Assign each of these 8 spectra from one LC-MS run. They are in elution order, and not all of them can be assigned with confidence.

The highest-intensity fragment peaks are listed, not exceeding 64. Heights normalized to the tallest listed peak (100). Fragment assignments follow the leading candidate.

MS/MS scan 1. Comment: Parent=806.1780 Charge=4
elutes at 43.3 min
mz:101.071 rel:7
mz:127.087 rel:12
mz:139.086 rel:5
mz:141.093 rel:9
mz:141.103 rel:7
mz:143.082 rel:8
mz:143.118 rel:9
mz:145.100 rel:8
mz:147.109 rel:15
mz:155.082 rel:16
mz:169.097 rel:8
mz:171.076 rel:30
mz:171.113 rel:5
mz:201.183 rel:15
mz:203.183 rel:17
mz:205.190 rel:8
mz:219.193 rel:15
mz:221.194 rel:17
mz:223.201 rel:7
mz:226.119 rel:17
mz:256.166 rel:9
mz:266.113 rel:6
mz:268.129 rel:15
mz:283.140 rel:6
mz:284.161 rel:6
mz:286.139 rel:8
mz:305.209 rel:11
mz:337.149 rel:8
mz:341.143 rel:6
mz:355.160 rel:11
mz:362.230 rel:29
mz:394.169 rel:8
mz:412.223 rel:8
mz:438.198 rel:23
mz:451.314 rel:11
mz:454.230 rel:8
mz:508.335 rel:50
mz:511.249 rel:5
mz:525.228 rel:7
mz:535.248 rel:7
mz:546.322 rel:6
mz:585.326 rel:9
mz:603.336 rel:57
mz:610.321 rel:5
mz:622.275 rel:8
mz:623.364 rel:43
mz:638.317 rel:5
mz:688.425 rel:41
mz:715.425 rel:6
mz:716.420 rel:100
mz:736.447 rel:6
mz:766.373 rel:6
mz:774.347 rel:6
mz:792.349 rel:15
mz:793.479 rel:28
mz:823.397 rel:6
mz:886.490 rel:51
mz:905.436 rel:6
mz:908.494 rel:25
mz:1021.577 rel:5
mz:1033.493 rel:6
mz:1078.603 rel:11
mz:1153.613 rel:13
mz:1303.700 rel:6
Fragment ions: 451.31 [y1]; 508.34 [y2]; 623.36 [y3]; 736.45 [y4]; 793.48 [y5]; 908.49 [y6]; 1021.58 [y7]; 1078.60 [y8]; 1303.70 [y11]; 362.23 [b1]; 546.32 [b3]; 603.34 [b4]; 716.42 [b5]; 886.49 [b7]; 1153.61 [b10]; 585.33 [b4-H2O]; 688.43 [a5]; 127.09 [internal-GP-CO]; 141.10 [internal-PA-CO]; 143.08 [internal-P[+15.9949]G-CO]; 143.12 [internal-GL-CO]; 155.08 [internal-GP]; 169.10 [internal-PA]; 171.08 [internal-P[+15.9949]G]; 171.11 [internal-GL]; 226.12 [internal-GPA]; 268.13 [internal-P[+15.9949]GP]; 283.14 [internal-QGP]; 284.16 [internal-GLP[+15.9949]]; 286.14 [internal-GLD]; 355.16 [internal-PP[+15.9949]GS]; 438.20 [internal-P[+15.9949]GPP[+15.9949]G]; 454.23 [internal-PAGLD]; 511.25 [internal-PAGLDG]; 525.23 [internal-P[+15.9949]GPP[+15.9949]GS]; 535.25 [internal-P[+15.9949]GPP[+15.9949]GP]; 101.07 [imm(Q)]; 305.21 [tag ion]
Candidate peptides:
1. [+304.2054]-GPSGLP[+15.9949]GPP[+15.9949]GPP[+15.9949]GSP[+15.9949]GIQGPAGLDGLDGK[+304.2054]: 60%

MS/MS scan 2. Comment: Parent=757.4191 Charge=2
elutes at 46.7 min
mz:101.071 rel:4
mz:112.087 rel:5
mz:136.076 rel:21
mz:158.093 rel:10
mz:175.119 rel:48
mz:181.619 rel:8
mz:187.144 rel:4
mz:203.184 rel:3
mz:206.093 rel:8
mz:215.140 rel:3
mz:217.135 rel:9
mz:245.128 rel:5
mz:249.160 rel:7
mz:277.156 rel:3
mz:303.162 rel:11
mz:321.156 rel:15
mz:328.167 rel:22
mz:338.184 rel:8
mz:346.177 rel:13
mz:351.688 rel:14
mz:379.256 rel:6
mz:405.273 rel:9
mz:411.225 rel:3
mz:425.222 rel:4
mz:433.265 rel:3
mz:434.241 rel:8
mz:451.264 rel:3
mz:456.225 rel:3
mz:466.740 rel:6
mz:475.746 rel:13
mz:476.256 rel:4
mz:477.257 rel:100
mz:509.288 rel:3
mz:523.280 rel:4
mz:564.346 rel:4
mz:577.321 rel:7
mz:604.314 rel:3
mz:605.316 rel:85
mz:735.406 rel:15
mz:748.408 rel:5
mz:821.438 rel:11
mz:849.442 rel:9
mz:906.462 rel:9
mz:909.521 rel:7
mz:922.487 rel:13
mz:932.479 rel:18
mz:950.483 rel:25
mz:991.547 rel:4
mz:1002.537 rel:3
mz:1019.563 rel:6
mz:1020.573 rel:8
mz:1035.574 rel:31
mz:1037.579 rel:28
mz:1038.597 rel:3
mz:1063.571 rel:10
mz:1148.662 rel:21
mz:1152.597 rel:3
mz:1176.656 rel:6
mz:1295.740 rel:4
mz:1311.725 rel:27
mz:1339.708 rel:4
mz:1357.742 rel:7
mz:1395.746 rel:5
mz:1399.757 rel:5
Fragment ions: 175.12 [y1]; 338.18 [y2]; 451.26 [y3]; 564.35 [y4]; 909.52 [y7]; 1037.58 [y8]; 477.26 [b1]; 605.32 [b2]; 849.44 [b4]; 950.48 [b5]; 1063.57 [b6]; 1176.66 [b7]; 1339.71 [b8]; 158.09 [y1-NH3]; 321.16 [y2-NH3]; 434.24 [y3-NH3]; 1019.56 [y8-H2O]; 932.48 [b5-H2O]; 577.32 [a2]; 922.49 [a5]; 1035.57 [a6]; 1148.66 [a7]; 1311.73 [a8]; 748.41 [parent-H2O^2]; 187.14 [internal-TI-CO]; 215.14 [internal-TI]; 217.14 [internal-PF-CO]; 245.13 [internal-PF]; 249.16 [internal-LY-CO]; 277.16 [internal-LY]; 328.17 [internal-PFT-H2O]; 346.18 [internal-PFT]; 735.41 [internal-PFTILY]; 101.07 [imm(Q)]; 112.09 [imm(R-NH3)]; 136.08 [imm(Y)]
Candidate peptides:
1. [+304.2054]-D[+57.0215]QPFTILYR: 90%

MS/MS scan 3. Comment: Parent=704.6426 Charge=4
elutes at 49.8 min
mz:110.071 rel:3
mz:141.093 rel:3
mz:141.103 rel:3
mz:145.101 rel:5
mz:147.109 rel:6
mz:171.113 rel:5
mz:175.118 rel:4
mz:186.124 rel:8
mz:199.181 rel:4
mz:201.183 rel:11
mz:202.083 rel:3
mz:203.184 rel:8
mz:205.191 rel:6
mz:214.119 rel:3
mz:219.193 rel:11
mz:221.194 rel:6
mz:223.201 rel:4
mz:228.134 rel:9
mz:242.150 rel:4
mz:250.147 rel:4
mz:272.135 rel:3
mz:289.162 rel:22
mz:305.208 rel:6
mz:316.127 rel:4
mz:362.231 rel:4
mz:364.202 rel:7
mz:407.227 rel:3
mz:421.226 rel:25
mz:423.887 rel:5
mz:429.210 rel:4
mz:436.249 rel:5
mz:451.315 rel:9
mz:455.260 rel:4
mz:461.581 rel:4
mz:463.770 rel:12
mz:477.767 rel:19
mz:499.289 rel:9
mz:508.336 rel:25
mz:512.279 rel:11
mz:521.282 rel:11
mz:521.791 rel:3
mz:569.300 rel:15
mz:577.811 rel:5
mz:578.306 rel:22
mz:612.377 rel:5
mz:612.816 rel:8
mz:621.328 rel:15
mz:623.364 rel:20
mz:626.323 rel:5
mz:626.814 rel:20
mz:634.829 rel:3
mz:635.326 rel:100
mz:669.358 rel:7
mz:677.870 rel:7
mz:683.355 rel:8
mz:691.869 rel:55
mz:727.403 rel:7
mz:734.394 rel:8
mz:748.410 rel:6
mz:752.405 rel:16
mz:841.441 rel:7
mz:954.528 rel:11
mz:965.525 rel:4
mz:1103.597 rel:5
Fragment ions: 451.32 [y1]; 508.34 [y2]; 623.36 [y3]; 752.41 [y4]; 965.53 [y6]; 362.23 [b1]; 499.29 [b2]; 250.15 [b2^2]; 612.38 [b3]; 727.40 [b4]; 364.20 [b4^2]; 841.44 [b5]; 421.23 [b5^2]; 954.53 [b6]; 477.77 [b6^2]; 521.28 [b7^2]; 578.31 [b8^2]; 635.33 [b9^2]; 691.87 [b10^2]; 748.41 [b11^2]; 734.39 [y4-H2O]; 512.28 [b7-H2O^2]; 569.30 [b8-H2O^2]; 626.32 [b9-H2O^2]; 626.81 [b9-NH3^2]; 683.36 [b10-NH3^2]; 171.11 [internal-IG]; 186.12 [internal-NV-CO]; 202.08 [internal-SN]; 214.12 [internal-NV]; 228.13 [internal-NI]; 242.15 [internal-IGA]; 429.21 [internal-NISN]; 455.26 [internal-NNLL]; 110.07 [imm(H)]
Candidate peptides:
1. [+304.2054]-GHLDNISNNLLIGAINVEN[+0.9840]GK[+304.2054] via the M+1 peak: 90%

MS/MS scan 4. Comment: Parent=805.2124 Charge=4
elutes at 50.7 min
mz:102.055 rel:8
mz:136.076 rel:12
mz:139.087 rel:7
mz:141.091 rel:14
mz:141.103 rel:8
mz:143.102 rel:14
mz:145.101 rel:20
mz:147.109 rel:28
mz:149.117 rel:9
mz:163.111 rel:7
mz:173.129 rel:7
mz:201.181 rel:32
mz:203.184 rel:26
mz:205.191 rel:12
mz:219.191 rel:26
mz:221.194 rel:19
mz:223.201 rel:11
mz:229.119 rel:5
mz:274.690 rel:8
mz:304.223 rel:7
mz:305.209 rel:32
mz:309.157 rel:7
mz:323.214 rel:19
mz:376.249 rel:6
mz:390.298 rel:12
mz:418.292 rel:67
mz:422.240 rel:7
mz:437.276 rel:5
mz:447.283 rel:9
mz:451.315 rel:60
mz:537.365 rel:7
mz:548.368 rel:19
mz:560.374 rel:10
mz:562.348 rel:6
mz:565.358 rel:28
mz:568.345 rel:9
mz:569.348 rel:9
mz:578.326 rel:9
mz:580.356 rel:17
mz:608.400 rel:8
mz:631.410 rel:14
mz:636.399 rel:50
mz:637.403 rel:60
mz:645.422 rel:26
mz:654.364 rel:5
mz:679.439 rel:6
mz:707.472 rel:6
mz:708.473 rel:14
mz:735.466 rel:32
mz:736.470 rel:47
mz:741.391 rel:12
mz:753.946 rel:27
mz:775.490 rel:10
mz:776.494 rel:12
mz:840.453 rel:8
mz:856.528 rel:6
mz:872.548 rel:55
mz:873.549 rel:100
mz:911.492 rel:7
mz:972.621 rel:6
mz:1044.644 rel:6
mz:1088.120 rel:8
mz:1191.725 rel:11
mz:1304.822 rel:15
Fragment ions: none made
Candidate peptides: not identified

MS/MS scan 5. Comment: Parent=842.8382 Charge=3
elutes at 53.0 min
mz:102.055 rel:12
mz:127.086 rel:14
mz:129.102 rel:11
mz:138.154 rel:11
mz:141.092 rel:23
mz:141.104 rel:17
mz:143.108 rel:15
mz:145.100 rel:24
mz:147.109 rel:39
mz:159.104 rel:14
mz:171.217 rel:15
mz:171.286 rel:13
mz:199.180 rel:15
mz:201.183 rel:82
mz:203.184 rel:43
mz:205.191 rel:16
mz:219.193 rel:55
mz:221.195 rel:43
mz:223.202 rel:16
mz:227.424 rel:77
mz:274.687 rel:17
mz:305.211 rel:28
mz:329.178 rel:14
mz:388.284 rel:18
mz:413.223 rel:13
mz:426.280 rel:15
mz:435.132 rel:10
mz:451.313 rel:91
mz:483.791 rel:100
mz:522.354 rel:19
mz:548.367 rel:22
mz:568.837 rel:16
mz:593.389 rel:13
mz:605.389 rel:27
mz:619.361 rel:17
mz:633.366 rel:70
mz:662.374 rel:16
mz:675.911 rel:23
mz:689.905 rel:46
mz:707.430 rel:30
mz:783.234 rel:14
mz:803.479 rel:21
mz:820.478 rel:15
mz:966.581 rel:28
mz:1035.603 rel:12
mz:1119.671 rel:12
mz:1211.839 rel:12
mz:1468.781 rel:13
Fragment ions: 451.31 [y1]; 522.35 [y2]; 593.39 [y3]; 707.43 [y4]; 1035.60 [y7]; 426.28 [b2^2]; 966.58 [b3]; 483.79 [b3^2]; 568.84 [b5^2]; 633.37 [b6^2]; 689.91 [b7^2]; 803.48 [b9^2]; 1119.67 [b5-NH3]; 329.18 [internal-INT]; 102.06 [imm(E)]; 305.21 [tag ion]
Candidate peptides:
1. [+304.2054]-K[+304.2054]NN[+0.9840]LGELINTLNAAK[+304.2054]: 95%

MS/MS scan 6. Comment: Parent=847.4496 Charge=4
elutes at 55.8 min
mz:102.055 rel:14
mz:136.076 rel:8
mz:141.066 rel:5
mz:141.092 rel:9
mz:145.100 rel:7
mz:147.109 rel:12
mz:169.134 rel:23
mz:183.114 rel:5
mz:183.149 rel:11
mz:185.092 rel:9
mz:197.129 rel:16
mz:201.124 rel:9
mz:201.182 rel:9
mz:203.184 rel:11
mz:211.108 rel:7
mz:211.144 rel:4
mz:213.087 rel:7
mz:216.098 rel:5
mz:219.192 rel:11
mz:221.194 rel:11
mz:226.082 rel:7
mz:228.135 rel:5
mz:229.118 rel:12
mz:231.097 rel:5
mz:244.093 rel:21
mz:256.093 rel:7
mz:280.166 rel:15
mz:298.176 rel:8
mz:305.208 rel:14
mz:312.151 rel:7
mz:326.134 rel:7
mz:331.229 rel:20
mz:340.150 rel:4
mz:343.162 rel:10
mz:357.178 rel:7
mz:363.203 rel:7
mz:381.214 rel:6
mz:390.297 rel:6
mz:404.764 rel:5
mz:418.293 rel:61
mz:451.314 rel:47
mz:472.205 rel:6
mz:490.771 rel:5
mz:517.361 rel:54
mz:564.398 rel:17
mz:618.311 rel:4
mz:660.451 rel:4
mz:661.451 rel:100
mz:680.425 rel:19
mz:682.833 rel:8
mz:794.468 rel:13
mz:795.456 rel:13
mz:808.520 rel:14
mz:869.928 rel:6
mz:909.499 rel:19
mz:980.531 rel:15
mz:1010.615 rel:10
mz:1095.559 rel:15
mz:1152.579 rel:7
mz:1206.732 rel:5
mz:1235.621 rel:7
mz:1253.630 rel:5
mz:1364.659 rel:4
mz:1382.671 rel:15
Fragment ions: 451.31 [y1]; 564.40 [y2]; 661.45 [y3]; 331.23 [y3^2]; 808.52 [y4]; 404.76 [y4^2]; 1010.62 [y6]; 1206.73 [y8]; 418.29 [b1]; 517.36 [b2]; 680.43 [b3]; 794.47 [b4]; 909.50 [b5]; 980.53 [b6]; 1095.56 [b7]; 1152.58 [b8]; 1253.63 [b9]; 1382.67 [b10]; 1235.62 [b9-H2O]; 1364.66 [b10-H2O]; 390.30 [a1]; 169.13 [internal-PV-CO]; 183.11 [internal-VT-H2O]; 183.15 [internal-PL-CO]; 185.09 [internal-DP-CO]; 197.13 [internal-PV]; 201.12 [internal-VT]; 211.11 [internal-EV-H2O]; 211.14 [internal-PL]; 213.09 [internal-DP]; 216.10 [internal-NE-CO]; 226.08 [internal-NE-H2O]; 228.14 [internal-IN]; 229.12 [internal-EV]; 231.10 [internal-TE]; 244.09 [internal-NE]; 280.17 [internal-PVT-H2O]; 298.18 [internal-PVT]; 343.16 [internal-NEV]; 472.21 [internal-NEVE]; 102.06 [imm(E)]; 136.08 [imm(Y)]
Candidate peptides:
1. [+304.2054]-IVYNN[+0.9840]ADGTEINEVEVDPVTTFPLK[+304.2054]: 60%
2. [+304.2054]-IVYN[+0.9840]NADGTEINEVEVDPVTTFPLK[+304.2054]: 40%
Positional isomers that this scan does not fully resolve.

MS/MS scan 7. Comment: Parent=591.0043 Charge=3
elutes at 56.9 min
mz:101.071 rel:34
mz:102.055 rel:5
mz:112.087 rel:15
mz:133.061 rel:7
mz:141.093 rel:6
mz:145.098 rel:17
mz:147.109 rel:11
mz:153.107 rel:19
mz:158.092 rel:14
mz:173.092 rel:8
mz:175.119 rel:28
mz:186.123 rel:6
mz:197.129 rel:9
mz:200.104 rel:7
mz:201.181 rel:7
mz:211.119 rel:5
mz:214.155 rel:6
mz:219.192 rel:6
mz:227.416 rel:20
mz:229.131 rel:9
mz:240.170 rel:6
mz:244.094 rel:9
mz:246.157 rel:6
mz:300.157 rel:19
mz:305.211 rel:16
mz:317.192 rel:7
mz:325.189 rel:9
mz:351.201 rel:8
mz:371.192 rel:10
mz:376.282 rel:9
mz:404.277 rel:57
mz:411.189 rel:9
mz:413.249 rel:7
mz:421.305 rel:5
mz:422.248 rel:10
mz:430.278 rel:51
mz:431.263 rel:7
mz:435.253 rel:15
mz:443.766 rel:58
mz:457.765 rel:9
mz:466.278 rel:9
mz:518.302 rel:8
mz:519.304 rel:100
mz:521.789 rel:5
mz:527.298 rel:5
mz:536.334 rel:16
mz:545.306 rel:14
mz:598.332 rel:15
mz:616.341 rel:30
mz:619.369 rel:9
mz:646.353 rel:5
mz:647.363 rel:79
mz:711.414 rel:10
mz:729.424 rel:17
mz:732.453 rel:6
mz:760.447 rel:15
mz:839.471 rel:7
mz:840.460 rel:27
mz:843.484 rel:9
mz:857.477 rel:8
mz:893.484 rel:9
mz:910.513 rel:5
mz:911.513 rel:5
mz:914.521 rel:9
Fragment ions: 175.12 [y1]; 246.16 [y2]; 317.19 [y3]; 430.28 [y4]; 545.31 [y5]; 616.34 [y6]; 729.42 [y7]; 857.48 [y8]; 404.28 [b1]; 519.30 [b2]; 647.36 [b3]; 760.45 [b4]; 843.48 [b5]; 914.52 [b6]; 158.09 [y1-NH3]; 229.13 [y2-NH3]; 413.25 [y4-NH3]; 527.30 [y5-H2O]; 598.33 [y6-H2O]; 300.16 [y6-NH3^2]; 711.41 [y7-H2O]; 839.47 [y8-H2O]; 840.46 [y8-NH3]; 910.51 [y9-H2O]; 376.28 [a1]; 619.37 [a3]; 732.45 [a4]; 197.13 [internal-LT[-18.0106]]; 200.10 [internal-AQ]; 244.09 [internal-DQ]; 325.19 [internal-QLT[-18.0106]]; 371.19 [internal-ADLA]; 101.07 [imm(Q)]; 112.09 [imm(R-NH3)]; 305.21 [tag ion]; 911.51 [y9-H2O+i]
Candidate peptides:
1. [+304.2054]-VDQLT[-18.0106]AQLADLAAR: 85%

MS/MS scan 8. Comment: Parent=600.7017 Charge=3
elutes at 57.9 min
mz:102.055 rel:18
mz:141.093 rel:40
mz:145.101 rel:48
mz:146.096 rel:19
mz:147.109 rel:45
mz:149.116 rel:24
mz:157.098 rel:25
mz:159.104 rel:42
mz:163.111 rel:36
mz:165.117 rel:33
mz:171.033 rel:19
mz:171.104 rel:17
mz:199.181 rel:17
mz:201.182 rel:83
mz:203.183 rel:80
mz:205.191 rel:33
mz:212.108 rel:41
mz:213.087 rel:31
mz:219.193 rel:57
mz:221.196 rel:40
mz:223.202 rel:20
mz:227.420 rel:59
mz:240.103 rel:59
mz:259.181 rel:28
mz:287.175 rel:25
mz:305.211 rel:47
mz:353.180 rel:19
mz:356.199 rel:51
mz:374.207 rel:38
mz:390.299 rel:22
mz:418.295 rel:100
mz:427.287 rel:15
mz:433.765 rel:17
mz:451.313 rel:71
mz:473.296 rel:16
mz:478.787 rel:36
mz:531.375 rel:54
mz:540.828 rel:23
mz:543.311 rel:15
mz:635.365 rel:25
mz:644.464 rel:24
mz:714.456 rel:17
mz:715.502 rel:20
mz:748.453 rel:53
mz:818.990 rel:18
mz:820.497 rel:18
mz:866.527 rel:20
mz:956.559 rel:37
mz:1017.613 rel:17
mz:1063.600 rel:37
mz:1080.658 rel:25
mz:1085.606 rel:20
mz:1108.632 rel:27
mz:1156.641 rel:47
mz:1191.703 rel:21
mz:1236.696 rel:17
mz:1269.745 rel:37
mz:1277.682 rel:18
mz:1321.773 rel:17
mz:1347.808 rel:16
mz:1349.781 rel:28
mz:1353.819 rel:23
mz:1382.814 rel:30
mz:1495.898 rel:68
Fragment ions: 451.31 [y1]; 956.56 [y5]; 478.79 [y5^2]; 1085.61 [y6]; 543.31 [y6^2]; 1156.64 [y7]; 1269.75 [y8]; 635.37 [y8^2]; 1382.81 [y9]; 418.30 [b1]; 531.38 [b2]; 644.46 [b3]; 715.50 [b4]; 1108.63 [b7]; 1236.70 [b8]; 1349.78 [b9]; 390.30 [a1]; 1080.66 [a7]; 102.06 [imm(E)]; 305.21 [tag ion]
Candidate peptides:
1. [+304.2054]-ILLAELEQLK[+304.2054], carrying a sodium ion in place of a proton (+21.982 Da) at an undetermined site: 90%

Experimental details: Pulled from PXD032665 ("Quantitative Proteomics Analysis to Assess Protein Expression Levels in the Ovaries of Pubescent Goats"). Sample species: Capra hircus. Conditions of this sample: strain: Anhui white goat; material: ovary; itraq mix: prepubertal and pubertal ovaries. For digestion, trypsin was used. Spectra from Q Exactive HF.